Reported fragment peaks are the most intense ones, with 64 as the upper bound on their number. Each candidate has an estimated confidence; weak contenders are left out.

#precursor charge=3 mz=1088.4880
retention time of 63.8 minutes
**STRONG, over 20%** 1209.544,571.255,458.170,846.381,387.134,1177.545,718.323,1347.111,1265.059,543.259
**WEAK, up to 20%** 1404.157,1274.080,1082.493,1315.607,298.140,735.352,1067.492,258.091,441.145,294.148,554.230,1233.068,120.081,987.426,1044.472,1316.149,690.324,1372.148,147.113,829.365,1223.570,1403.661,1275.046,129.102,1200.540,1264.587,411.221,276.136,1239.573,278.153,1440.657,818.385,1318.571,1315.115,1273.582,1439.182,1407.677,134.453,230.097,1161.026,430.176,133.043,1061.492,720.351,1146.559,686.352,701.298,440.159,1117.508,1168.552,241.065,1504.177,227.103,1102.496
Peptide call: C(+57.02)PEALFQPSFLGMESC(+57.02)GIHETTYNSIM(+15.99)K, probability 95%
Formula: C141H215N35O46S4
Calculated monoisotopic mass: 3262.4443 Da
Mass error: -0.7 ppm
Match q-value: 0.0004
Order not fixed by the main ion series: C1-P2, G12-I18, E20-I26
Fragment assignments:
* 120.081 = imm. F
* 129.102 = y1-H2O
* 133.043 = a1
* 147.113 = y1
* 227.103 = PE internal
* 230.097 = a2
* 258.091 = b2
* 276.136 = y2-H2O
* 294.148 = y2
* 298.140 = PEA internal
* 387.134 = b3
* 411.221 = PEAL internal
* 430.176 = a4
* 440.159 = b4-H2O
* 458.170 = b4
* 543.259 = a5
* 571.255 = b5
* 686.352 = PEALFQ internal
* 690.324 = a6
* 718.323 = b6
* 818.385 = a7
* 829.365 = b7-NH3
* 846.381 = b7
* 987.426 = y17²⁺
* 1082.493 = p-H2O³⁺
* 1102.496 = y9
* 1117.508 = y19²⁺
* 1161.026 = y20²⁺
* 1177.545 = b10
* 1200.540 = y21-H2O²⁺
* 1209.544 = y21²⁺
* 1239.573 = y10
* 1265.059 = y22-NH3²⁺
* 1273.582 = y22²⁺
* 1274.080 = y22²⁺+i
* 1315.115 = y23-CH4SO²⁺
* 1315.607 = y23-CH4SO²⁺+i
* 1347.111 = y23²⁺
* 1403.661 = y24²⁺
* 1404.157 = y24²⁺+i
* 1439.182 = y25²⁺

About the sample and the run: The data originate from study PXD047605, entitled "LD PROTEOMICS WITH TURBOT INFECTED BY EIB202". The sample is from Scophthalmus maximus. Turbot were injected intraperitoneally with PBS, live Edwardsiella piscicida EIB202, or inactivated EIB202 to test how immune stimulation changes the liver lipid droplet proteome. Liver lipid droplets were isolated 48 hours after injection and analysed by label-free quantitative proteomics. Sample details: material: liver lipid droplets; time: 48 hours post-injection; treatment: PBS injection (control). Proteolysis was carried out with trypsin. Spectra from Q Exactive HF, fragmentation method HCD.